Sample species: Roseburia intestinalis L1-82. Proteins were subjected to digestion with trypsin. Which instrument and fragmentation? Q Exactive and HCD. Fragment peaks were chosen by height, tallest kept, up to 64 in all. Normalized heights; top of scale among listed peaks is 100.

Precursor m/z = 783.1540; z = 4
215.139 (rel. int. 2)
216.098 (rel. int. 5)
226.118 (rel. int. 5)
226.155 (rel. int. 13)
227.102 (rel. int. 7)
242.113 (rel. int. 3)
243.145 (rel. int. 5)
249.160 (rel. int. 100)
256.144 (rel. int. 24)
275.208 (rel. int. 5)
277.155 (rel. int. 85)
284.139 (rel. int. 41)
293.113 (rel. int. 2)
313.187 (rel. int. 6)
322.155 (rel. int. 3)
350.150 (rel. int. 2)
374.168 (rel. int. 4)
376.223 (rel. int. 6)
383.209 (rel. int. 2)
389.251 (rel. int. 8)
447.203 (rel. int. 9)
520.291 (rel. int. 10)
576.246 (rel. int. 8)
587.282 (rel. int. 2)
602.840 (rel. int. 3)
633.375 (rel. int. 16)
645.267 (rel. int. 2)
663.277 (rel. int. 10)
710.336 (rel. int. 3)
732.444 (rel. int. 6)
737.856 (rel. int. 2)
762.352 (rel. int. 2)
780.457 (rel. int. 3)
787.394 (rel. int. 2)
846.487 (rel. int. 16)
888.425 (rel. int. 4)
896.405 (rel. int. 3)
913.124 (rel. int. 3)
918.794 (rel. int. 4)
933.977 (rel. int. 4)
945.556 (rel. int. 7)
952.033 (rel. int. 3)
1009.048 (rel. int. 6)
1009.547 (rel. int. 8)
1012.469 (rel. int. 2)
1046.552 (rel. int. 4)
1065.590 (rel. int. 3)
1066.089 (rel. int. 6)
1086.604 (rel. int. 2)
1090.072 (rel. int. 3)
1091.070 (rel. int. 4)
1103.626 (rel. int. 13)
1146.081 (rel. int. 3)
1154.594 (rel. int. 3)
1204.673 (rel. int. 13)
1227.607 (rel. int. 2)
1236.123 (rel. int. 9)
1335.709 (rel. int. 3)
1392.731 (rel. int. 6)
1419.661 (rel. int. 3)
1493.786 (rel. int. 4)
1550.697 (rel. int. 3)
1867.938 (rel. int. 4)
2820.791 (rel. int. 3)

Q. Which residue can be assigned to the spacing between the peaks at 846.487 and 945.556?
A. With a residue mass of 99.068, valine (V) matches the gap of 99.069.

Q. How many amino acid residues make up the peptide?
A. Its length is 27 residues.

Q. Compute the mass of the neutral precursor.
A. 3128.587 Da. Working: subtract the proton mass 1.00728 from the m/z, then multiply by 4.

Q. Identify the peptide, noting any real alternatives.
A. LYVPWYESPKPEFTGMTGTVNVLMNKK - 0.99

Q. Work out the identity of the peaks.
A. 226.155 is int. PK | 227.102 is int. PE | 243.145 is int. NK | 249.160 is a2 | 256.144 is int. PW-CO | 275.208 is y2 | 277.155 is b2 | 284.139 is int. PW | 293.113 is int. YE | 313.187 is int. SPK | 322.155 is int. WY-CO | 350.150 is int. WY | 374.168 is int. PEF | 376.223 is b3 | 383.209 is int. VPW | 389.251 is y3 | 447.203 is int. PWY | 520.291 is y4 | 576.246 is int. PWYE | 602.840 is y11²⁺ | 633.375 is y5 | 663.277 is int. PWYES | 732.444 is y6 | 846.487 is y7 | 918.794 is y24³⁺ | 933.977 is y17²⁺ | 945.556 is y8 | 1046.552 is y19²⁺ | 1086.604 is y10-NH3 | 1090.072 is y20²⁺ | 1103.626 is y10 | 1146.081 is y21-NH3²⁺ | 1154.594 is y21²⁺ | 1204.673 is y11 | 1227.607 is y22-NH3²⁺ | 1236.123 is y22²⁺ | 1335.709 is y12 | 1392.731 is y13 | 1493.786 is y14

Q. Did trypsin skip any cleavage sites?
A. Uncut after K26; total 1.

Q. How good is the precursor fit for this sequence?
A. A theoretical m/z of 783.1502 puts the error at +4.9 ppm.

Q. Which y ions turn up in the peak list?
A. y2, y3, y4, y5, y6, y7, y8, y10, y11, y12, y13, y14, y17, y19, y20, y21, y22 and y24.